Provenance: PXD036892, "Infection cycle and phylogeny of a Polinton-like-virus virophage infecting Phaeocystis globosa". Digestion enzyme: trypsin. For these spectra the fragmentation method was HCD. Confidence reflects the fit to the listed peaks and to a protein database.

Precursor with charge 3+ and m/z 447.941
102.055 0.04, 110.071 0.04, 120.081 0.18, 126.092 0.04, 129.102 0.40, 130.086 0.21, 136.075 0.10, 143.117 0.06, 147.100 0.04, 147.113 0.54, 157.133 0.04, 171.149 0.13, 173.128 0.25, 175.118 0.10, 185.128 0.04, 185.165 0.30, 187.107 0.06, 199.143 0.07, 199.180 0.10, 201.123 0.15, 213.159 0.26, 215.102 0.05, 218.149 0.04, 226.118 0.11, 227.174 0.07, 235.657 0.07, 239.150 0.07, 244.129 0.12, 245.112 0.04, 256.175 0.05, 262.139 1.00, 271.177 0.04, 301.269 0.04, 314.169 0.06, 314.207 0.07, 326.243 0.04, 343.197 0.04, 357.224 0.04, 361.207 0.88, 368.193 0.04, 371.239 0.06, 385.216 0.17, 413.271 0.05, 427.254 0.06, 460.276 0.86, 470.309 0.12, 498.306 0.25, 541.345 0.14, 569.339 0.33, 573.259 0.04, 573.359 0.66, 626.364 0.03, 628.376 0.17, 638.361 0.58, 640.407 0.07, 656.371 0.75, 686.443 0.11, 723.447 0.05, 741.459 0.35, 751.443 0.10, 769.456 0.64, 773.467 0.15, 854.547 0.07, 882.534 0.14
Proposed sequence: VREIASLLVVDK (99%)
Modifications: none
Elemental formula: C60H108N16O18
Monoisotopic mass: 1340.8028 Da
Intensity explained: 92%
Source protein: Vesicle-fusing ATPase (PANT1444_LOCUS16954, A0A7S0F3T3)
Protein positions: 158-169
Residues whose order the peaks leave open: V1-R2
Ions assigned:
102.055 0.04 Imm-E, 110.071 0.04 ?, 120.081 0.18 b2-NH3(2+), 126.092 0.04 ?, 129.102 0.40 y1-H2O, 130.086 0.21 y1-NH3, 136.075 0.10 ?, 143.117 0.06 ?, 147.100 0.04 ?, 147.113 0.54 y1, 157.133 0.04 int. IA-CO, 171.149 0.13 int. VV-CO, 173.128 0.25 int. SL-CO, 175.118 0.10 ?, 185.128 0.04 int. IA, 185.165 0.30 int. LV-CO, 187.107 0.06 int. VD-CO, 199.143 0.07 int. VV, 199.180 0.10 int. LL-CO, 201.123 0.15 int. SL, 213.159 0.26 int. LV, 215.102 0.05 int. VD, 218.149 0.04 ?, 226.118 0.11 ?, 227.174 0.07 int. LL, 235.657 0.07 ?, 239.150 0.07 b2-NH3, 244.129 0.12 y2-H2O, 245.112 0.04 y2-NH3, 256.175 0.05 b2, 262.139 1.00 y2, 271.177 0.04 ?, 301.269 0.04 ?, 314.169 0.06 int. EIA, 314.207 0.07 int. SLL, 326.243 0.04 int. LLV, 343.197 0.04 y3-H2O, 357.224 0.04 a3, 361.207 0.88 y3, 368.193 0.04 b3-NH3, 371.239 0.06 ?, 385.216 0.17 b3, 413.271 0.05 ?, 427.254 0.06 int. LVVD, 460.276 0.86 y4, 470.309 0.12 a4, 498.306 0.25 b4, 541.345 0.14 a5, 569.339 0.33 b5, 573.259 0.04 ?, 573.359 0.66 y5, 626.364 0.03 ?, 628.376 0.17 a6, 638.361 0.58 b6-H2O, 640.407 0.07 ?, 656.371 0.75 b6, 686.443 0.11 y6, 723.447 0.05 ?, 741.459 0.35 a7, 751.443 0.10 b7-H2O, 769.456 0.64 b7, 773.467 0.15 y7, 854.547 0.07 a8, 882.534 0.14 b8